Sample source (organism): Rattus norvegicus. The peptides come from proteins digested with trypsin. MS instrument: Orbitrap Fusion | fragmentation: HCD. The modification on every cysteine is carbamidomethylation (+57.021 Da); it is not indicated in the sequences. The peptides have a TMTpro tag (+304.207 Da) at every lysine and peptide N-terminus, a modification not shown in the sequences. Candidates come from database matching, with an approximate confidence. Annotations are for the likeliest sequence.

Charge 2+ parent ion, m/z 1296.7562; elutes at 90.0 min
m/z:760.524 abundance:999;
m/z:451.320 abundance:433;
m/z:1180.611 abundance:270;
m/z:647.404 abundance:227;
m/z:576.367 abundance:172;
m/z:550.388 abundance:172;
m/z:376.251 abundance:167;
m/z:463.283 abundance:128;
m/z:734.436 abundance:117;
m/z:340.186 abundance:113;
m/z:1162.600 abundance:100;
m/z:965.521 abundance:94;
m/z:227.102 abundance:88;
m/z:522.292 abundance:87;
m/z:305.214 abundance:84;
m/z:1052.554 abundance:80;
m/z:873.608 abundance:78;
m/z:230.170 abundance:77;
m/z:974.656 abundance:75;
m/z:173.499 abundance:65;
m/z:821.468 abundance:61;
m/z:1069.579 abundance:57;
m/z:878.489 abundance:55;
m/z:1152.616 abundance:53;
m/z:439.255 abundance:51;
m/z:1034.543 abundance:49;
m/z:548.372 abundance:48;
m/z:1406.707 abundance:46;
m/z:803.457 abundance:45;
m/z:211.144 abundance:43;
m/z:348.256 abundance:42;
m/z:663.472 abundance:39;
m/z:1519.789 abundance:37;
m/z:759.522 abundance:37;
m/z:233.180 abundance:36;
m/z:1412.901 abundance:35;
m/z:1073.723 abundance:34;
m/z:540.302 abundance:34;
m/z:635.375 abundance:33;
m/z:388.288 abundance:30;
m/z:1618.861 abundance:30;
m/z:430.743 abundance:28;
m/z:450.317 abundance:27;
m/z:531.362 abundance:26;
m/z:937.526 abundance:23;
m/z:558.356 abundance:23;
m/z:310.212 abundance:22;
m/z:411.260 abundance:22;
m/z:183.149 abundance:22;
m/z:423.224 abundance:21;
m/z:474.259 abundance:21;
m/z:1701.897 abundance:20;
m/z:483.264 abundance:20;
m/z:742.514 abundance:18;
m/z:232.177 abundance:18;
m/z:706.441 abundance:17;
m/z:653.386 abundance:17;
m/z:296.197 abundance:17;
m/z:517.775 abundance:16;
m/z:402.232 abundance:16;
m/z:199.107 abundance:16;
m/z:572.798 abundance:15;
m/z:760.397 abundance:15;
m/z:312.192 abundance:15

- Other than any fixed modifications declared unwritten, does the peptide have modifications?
  Nope.

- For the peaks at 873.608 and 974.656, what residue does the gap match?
  Spacing 101.048 -> threonine (T), residue mass 101.048.

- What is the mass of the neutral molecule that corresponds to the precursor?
  First m/z − 1.00728, then × 2: 2591.498 Da.

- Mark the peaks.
  451.320 [y1 +K], 550.388 [y2 +V], 663.472 [y3 +L], 760.524 [y4 +P], 873.608 [y5 +I], 974.656 [y6 +T], 1073.723 [y7 +V], 1412.901 [y10 +PEL], 376.251 [b1 +A], 463.283 [b2 +S], 576.367 [b3 +L], 647.404 [b4 +A], 734.436 [b5 +S], 821.468 [b6 +S], 878.489 [b7 +G], 965.521 [b8 +S], 1052.554 [b9 +S], 1180.611 [b10 +Q], 1406.707 [b12 +PE], 1519.789 [b13 +L], 1618.861 [b14 +V], 742.514 [y4-18], 558.356 [b3-18], 803.457 [b6-18], 1034.543 [b9-18], 1162.600 [b10-18], 1701.897 [b15-18], 348.256 [a1], 548.372 [a3], 706.441 [a5], 937.526 [a8], 1152.616 [a10], 183.149 [internal-IP-28], 199.107 [internal-PE-28], 211.144 [internal-IP], 227.102 [internal-PE], 310.212 [internal-PLV], 312.192 [internal-TIP], 340.186 [internal-PEL], 411.260 [internal-VTIP], 439.255 [internal-PELV], 540.302 [internal-PELVT], 653.386 [internal-PELVTI], 305.214 [intact tag]

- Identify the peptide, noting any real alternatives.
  {"ASLASSGSSQPELVTIPLVK": 0.99}

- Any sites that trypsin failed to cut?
  Zero.